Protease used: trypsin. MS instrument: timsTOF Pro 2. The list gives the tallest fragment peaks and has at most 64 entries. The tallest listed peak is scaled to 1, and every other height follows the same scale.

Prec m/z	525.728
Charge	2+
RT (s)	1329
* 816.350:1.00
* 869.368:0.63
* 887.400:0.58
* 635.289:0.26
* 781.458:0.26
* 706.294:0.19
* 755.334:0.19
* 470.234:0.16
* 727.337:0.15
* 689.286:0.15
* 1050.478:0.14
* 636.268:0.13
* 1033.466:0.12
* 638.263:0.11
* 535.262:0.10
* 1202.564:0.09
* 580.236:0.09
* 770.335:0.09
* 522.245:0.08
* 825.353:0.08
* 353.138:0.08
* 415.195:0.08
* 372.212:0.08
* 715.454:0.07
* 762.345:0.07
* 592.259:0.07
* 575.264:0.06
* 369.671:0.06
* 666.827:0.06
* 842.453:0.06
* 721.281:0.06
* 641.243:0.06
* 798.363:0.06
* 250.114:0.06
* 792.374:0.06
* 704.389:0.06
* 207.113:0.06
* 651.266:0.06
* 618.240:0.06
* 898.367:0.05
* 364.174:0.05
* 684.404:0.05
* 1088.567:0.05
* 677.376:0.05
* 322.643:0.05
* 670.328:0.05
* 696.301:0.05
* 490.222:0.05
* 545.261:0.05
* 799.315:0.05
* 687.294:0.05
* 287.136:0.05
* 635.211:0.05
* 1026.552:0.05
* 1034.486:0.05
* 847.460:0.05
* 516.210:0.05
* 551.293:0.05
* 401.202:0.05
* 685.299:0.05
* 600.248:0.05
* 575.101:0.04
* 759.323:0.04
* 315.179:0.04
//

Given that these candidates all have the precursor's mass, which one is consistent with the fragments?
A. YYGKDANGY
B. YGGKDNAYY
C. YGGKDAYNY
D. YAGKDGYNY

Option: D; peptide: YAGKDGYNY. Compare the matched b and y ions: 2 for A, 3 for B, 3 for C and 6 for D.

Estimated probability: 0.99
What each peak is: y4 = 516.210; y6 +KD = 759.323; y7 +G = 816.350; y8 +A = 887.400; b7 = 755.334; b8 +N = 869.368; y7-NH3 = 799.315; a2 = 207.113; a7 = 727.337